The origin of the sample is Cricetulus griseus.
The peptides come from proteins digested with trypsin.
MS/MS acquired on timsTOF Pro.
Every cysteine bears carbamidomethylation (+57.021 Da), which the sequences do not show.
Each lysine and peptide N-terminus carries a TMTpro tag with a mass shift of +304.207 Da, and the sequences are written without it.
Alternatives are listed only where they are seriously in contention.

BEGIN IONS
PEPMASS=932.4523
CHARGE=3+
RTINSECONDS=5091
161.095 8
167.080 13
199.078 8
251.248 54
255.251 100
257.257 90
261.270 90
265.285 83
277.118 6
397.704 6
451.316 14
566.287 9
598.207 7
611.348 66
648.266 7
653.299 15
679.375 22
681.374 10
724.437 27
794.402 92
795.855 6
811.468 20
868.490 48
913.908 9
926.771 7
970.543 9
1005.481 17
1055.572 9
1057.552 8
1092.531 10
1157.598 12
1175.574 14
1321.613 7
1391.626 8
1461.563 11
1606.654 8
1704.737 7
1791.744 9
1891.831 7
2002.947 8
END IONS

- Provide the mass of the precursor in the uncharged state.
  Neutral mass = 3 × (m/z − 1.00728) = 2794.335 Da.

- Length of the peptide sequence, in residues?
  A total of 20 residues.

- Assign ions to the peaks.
  794.402 (b4) | 611.348 (y2) | 868.490 (y5) | 724.437 (y3) | 679.375 (b3) | 811.468 (y4) | 1005.481 (b6) | 451.316 (y1) | 1175.574 (b8-H2O) | 1092.531 (b7) | 566.287 (b2) | 1391.626 (b10-H2O) | 926.771 (precursor-NH3+++)

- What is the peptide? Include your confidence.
  TCIDPNSTESSENSTGSLCK
Reliability: 0.99
Other possibilities: none in contention

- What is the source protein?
  Formin-binding protein 4 (A0A8C2N581), residues 703 to 722 (not unique: other genes encoding it, 2).

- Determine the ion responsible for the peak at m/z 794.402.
  m/z: 794.402 | Ion: b4 | Description: the first 4 residues (TCID), charge 1+